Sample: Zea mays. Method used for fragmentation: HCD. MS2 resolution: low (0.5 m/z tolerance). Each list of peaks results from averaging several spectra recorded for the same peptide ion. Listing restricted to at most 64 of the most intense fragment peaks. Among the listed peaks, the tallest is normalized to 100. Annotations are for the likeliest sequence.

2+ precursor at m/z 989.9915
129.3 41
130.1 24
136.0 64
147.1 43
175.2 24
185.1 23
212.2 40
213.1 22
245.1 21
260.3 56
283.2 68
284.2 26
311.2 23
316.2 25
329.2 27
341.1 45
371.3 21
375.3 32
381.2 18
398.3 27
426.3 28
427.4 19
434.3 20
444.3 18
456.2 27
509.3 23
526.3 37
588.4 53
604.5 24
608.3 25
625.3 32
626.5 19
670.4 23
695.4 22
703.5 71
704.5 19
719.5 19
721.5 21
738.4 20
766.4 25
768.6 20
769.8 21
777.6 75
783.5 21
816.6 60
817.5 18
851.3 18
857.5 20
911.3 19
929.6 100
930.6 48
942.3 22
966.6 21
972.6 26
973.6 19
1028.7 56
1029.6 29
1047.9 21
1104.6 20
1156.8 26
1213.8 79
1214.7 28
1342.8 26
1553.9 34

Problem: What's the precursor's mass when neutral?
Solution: The expression (m/z − 1.00728) × 2 evaluates to 1977.968 Da.

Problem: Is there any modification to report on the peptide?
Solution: No, none.

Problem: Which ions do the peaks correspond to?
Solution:
y8+: 929.6
y11+: 1213.8
y14++: 777.6
y6+: 703.5
a2+: 283.2
imm. Y: 136.0
y7+: 816.6
y9+: 1028.7
y2+: 260.3
y5+: 588.4
y8+ isotope: 930.6
y1+: 147.1
y14+: 1553.9
y3+: 375.3
y9+ isotope: 1029.6
b3+: 426.3
y11+ isotope: 1214.7
a3+: 398.3
y12+: 1342.8
y10+: 1156.8
b6+: 766.4
b2+: 311.2
a6+: 738.4
y14-H2O++: 768.6
y6+ isotope: 704.5
y7+ isotope: 817.5

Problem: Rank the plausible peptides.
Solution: FYDPNEGQVLLDNVDIK (confidence 0.99)

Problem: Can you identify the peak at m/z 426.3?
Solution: The ion observed at m/z 426.3 is b3+. It represents the first 3 residues (FYD), charge 1+.

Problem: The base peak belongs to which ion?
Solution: At m/z 929.6: y8+, corresponding to the last 8 residues (LLDNVDIK), charge 1+.

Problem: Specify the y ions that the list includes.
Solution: y1, y2, y3, y5, y6, y7, y8, y9, y10, y11, y12 and y14.